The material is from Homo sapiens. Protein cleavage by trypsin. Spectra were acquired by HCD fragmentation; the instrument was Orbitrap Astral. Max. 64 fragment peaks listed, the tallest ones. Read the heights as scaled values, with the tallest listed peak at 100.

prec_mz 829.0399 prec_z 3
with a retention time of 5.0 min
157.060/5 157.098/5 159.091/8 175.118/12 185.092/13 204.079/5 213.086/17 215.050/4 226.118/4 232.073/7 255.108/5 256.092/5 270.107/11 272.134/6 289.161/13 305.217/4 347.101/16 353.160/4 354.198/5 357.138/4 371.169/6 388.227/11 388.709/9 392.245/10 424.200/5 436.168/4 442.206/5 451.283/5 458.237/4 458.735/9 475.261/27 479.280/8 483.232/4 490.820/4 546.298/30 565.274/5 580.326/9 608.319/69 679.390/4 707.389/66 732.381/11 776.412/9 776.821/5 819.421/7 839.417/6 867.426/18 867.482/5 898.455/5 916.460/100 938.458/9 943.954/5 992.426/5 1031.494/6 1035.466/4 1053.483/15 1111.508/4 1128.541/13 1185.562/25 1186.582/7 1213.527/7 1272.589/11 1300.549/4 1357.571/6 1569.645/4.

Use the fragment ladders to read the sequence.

For the precursor at m/z 829.0399 in charge state 3+, the neutral mass is 2484.098 Da.

Reading from the C-terminal end, the y series starts at water plus a proton (19.018):
y1 175.118: +156.100 = R
y2 289.161: +114.043 = N
y3 388.227: +99.066 = V
y4 475.261: +87.034 = S
y5 546.298: +71.037 = A
y6 732.381: +186.083 = W
y7 819.421: +87.040 = S
y8 916.460: +97.039 = P
y9 1031.494: +115.034 = D
y10 1128.541: +97.047 = P
y11 1185.562: +57.021 = G
y12 1272.589: +87.027 = S
Difference between MH+ and the last y ion: 1212.52 = a stretch of undetermined residues

Beginning at a proton (1.007), read the b ions from the N-terminus:
b1 392.245: +391.238 = S with the terminal +304.21
b2 479.280: +87.035 = S
b3 608.319: +129.039 = E
b4 707.389: +99.070 = V
b5 867.426: +160.037 = C(+57.02)
b6 938.458: +71.032 = A
b7 1053.483: +115.025 = D
b8 1213.527: +160.044 = C(+57.02)
b9 1300.549: +87.022 = S
b10 1357.571: +57.022 = G
b12 1569.645: +212.074 = a gap, perhaps D + P

The assignment is (tmtpro)-SSEVC(cam)ADC(cam)SGPDPSWASVNR, and calculation gives its mass as 2484.097 Da.

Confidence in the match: 99%
Annotation: 157.098 is int. PS-CO, 159.091 is imm(W), 175.118 is y_1, 185.092 is int. PS, 204.079 is int. C(cam)A-CO, 213.086 is int. PD, 232.073 is int. C(cam)A, 270.107 is int. GPD, 272.134 is y_2-NH3, 289.161 is y_2, 305.217 is intact tag, 347.101 is int. C(cam)AD, 353.160 is int. PSW-H2O, 357.138 is int. SGPD, 371.169 is int. PSW, 388.227 is y_3, 392.245 is b_1, 442.206 is int. PSWA, 451.283 is a_2, 458.237 is y_4-NH3, 458.735 is y_8++, 475.261 is y_4, 479.280 is b_2, 546.298 is y_5, 580.326 is a_3, 608.319 is b_3, 679.390 is a_4, 707.389 is b_4, 732.381 is y_6, 819.421 is y_7, 867.426 is b_5, 898.455 is y_8-H2O, 916.460 is y_8, 938.458 is b_6, 1031.494 is y_9, 1035.466 is b_7-H2O, 1053.483 is b_7, 1111.508 is y_10-NH3, 1128.541 is y_10, 1185.562 is y_11, 1213.527 is b_8, 1272.589 is y_12, 1300.549 is b_9, 1357.571 is b_10, 1569.645 is b_12